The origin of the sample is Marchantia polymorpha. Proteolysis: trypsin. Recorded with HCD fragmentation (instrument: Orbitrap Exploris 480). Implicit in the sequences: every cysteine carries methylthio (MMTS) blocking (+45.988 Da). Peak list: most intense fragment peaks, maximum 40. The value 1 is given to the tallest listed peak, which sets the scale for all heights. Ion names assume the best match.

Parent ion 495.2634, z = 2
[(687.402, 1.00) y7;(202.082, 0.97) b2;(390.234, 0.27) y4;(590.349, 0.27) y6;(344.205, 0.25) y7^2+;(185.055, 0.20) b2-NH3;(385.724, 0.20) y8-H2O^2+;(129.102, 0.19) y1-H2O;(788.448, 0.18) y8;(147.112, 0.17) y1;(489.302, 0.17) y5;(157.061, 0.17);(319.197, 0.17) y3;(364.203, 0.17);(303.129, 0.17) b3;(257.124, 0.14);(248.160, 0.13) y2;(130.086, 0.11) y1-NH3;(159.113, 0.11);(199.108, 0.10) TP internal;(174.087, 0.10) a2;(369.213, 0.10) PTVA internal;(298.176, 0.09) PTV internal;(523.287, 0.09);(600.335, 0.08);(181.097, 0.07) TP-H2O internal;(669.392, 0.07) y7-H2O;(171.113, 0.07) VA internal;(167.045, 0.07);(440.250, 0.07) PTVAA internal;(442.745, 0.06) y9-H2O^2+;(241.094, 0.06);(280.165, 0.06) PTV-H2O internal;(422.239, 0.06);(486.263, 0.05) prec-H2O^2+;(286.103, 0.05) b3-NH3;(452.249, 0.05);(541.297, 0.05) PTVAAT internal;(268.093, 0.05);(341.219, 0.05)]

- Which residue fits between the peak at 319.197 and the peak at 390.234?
  The residue mass of alanine (A) is 71.037, which matches the gap of 71.037.

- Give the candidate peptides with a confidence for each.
  SNTPTVAATK [0.99]

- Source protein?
  Calcium load-activated calcium channel (AXG93_4019s1010, A0A176WLU3), residues 139 to 148 (shared; other genes: 1).

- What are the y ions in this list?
  y1, y2, y3, y4, y5, y6, y7 and y8.

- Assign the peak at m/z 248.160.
  The m/z 248.160 peak is y2, meaning the last 2 residues (TK), charge 1+.

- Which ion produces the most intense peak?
  The peak at m/z 687.402 is the ion y7, which here means the last 7 residues (PTVAATK), charge 1+.